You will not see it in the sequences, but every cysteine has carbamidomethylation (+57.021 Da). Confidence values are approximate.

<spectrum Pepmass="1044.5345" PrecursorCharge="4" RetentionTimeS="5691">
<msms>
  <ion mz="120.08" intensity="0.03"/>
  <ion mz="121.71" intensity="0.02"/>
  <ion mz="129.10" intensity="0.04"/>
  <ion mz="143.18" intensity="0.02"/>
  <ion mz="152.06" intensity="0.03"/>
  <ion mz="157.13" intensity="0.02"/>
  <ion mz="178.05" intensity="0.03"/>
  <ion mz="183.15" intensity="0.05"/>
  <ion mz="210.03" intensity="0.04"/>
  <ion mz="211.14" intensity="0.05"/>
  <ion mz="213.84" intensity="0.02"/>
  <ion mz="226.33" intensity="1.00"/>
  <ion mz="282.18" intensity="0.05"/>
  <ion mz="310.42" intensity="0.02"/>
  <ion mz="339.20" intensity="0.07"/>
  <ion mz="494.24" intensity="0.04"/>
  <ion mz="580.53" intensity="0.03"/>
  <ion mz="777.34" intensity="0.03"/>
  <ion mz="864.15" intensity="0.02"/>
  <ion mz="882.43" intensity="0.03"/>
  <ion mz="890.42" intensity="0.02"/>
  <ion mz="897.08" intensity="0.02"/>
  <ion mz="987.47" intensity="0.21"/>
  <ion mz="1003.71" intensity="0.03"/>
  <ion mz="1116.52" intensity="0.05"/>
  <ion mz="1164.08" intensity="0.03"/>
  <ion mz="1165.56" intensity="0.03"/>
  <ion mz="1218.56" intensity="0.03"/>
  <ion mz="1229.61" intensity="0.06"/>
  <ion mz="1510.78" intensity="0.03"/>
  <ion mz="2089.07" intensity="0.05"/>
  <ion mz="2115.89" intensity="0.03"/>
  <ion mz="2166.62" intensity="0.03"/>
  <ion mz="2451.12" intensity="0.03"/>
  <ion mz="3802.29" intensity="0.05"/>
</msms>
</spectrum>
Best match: ENKVPEELQDKEFAAVLQEEPLQPLALEPLTEDEQR
Probability: 0.60
Measured neutral mass: 4174.109 Da
Fragment assignments: 120.08: imm. F; 282.18: internal PLA; 339.20: internal PLQ; 494.24: y8^2; 777.34: y6; 890.42: y7; 987.47: y8; 1116.52: y9; 1164.08: b20^2; 1229.61: y10; 1510.78: y13; 2089.07: y18-H2O

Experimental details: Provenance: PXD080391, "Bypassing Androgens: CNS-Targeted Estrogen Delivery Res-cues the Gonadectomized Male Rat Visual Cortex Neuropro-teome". The sample comes from Rattus norvegicus. The study asks how androgen deprivation by orchiectomy changes the visual cortex proteome of male Brown Norway rats. It also tests whether brain-targeted estradiol delivery from DHED prodrug eye drops reverses these changes. The discovery comparison is intact (naive) versus orchiectomized rats, n=5 each; a second set compares orchiectomized rats given DHED or vehicle eye drops for 21 days. Conditions of this sample: strain: Brown Norway; material: visual cortex. The proteins underwent trypsin digestion. MS/MS acquired on Orbitrap Exploris 480.